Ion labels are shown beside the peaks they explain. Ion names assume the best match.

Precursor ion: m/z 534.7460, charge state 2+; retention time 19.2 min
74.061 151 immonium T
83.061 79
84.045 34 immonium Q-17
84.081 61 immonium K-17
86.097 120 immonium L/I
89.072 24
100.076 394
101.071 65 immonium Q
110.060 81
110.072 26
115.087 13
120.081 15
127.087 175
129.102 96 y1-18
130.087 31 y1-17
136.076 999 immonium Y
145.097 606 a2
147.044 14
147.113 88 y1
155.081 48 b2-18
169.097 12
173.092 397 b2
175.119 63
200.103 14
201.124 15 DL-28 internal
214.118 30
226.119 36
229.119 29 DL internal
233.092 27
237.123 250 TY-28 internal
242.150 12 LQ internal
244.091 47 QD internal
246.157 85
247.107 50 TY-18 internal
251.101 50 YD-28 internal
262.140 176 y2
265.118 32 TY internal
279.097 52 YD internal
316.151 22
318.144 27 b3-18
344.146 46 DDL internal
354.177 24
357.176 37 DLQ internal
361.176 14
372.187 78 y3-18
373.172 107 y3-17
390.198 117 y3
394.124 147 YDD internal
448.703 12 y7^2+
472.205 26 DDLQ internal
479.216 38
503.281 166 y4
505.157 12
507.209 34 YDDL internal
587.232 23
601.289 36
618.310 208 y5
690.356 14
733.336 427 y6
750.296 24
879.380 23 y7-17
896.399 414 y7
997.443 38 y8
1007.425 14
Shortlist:
  ATYDDLQDK (99%)
Modified residues: none | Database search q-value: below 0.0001 | Protein match: Chemotaxis MotB protein (MXAN_7037, Q1CWS3) | Protein positions: 115-123 | Organism: Myxococcus xanthus | Order not fixed by the main ion series: none

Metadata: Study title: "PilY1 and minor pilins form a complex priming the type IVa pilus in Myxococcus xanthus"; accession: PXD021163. The origin of the sample is Myxococcus xanthus DK 1622. The sample: strain: DK1622 derivative. The protease here was trypsin. These spectra were measured on Q Exactive.